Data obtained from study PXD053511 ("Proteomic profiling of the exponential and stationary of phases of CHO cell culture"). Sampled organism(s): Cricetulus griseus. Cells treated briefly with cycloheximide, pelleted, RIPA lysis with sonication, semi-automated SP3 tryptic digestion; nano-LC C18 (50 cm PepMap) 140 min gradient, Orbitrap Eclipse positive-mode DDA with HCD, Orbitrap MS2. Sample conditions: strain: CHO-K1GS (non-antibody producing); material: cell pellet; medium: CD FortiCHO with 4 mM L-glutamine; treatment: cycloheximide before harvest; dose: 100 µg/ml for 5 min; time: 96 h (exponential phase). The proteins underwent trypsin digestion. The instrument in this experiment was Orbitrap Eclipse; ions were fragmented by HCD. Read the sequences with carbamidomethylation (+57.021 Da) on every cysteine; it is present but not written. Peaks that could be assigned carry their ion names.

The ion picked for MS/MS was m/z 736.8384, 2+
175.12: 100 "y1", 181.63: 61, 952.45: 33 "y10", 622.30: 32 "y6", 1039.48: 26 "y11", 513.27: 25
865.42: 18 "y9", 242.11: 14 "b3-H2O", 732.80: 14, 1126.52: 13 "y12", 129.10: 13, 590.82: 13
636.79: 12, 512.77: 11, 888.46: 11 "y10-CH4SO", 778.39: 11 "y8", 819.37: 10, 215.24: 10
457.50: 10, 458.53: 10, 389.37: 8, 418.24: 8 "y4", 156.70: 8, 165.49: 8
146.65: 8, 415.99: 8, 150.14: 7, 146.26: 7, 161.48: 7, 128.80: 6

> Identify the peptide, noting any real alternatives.
ATSSSSSSGVGM(+15.99)SVGR
Reliability: 99%
Other candidates: none in contention

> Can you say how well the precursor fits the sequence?
Referenced to the computed m/z of 736.8359, the error is +3.4 ppm.

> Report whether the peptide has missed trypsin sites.
Zero.

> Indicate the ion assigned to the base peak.
The annotation at m/z 175.12 is y1, which stands for the last residue (R), charge 1+.

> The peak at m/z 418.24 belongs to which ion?
The signal at m/z 418.24 is annotated y4: the last 4 residues (SVGR), charge 1+.